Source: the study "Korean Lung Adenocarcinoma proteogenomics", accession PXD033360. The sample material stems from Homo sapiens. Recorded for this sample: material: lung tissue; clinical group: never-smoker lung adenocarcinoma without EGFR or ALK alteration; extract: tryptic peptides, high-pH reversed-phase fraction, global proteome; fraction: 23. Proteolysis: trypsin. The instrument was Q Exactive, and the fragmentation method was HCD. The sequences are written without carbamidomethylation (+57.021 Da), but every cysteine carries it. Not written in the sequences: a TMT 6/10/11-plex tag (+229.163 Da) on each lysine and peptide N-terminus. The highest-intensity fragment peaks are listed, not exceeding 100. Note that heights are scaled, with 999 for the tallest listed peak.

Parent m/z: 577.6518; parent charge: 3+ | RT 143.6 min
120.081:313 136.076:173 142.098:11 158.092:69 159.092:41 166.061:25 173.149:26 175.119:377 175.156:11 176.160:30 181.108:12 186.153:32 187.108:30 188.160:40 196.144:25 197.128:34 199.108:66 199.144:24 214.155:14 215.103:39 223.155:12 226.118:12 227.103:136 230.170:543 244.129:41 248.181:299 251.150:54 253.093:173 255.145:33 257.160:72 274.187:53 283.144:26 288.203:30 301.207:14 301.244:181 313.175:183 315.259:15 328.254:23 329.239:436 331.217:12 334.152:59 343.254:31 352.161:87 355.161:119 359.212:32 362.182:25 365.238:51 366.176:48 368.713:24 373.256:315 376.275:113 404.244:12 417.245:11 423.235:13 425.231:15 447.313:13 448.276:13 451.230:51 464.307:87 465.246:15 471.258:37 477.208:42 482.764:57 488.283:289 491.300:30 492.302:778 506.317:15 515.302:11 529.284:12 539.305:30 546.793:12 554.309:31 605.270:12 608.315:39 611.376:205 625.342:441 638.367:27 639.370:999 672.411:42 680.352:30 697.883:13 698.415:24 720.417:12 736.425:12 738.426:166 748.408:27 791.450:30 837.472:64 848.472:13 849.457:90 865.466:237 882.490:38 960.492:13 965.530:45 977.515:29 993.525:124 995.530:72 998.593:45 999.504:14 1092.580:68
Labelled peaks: 120.081 -> immonium F, 136.076 -> immonium Y, 158.092 -> y1-NH3, 175.119 -> y1, 187.108 -> int(DV-CO), 199.108 -> int(PE-CO), 199.144 -> int(VV), 215.103 -> int(DV), 223.155 -> int(IH-CO), 227.103 -> int(PE), 230.170 -> whole tag, 251.150 -> int(IH), 253.093 -> int(HD), 257.160 -> y2-NH3, 274.187 -> y2, 301.244 -> a1, 313.175 -> y5++, 329.239 -> b1, 352.161 -> int(HDV), 355.161 -> int(PEQ), 366.176 -> int(IHD), 373.256 -> y3, 425.231 -> y7-NH3++, 451.230 -> int(HDVV), 464.307 -> a2, 465.246 -> int(IHDV), 471.258 -> y4-NH3, 488.283 -> y4, 492.302 -> b2, 546.793 -> y9++, 608.315 -> y5-NH3, 611.376 -> a3, 625.342 -> y5, 639.370 -> b3, 720.417 -> y6-H2O, 736.425 -> b4, 738.426 -> y6, 837.472 -> a5, 848.472 -> y7-H2O, 849.457 -> y7-NH3, 865.466 -> b5, 965.530 -> a6, 977.515 -> y8-H2O, 993.525 -> b6, 995.530 -> y8, 1092.580 -> y9
Ranking:
* VYFPEQIHDVVR 0.99
Mods: only the fixed ones
Bond coverage: 11 of 11
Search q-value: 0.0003
Source protein: Neutral cholesterol ester hydrolase 1 (NCEH1, Q6PIU2)
Position in protein: 153-164
Neutral mass: 1729.934 Da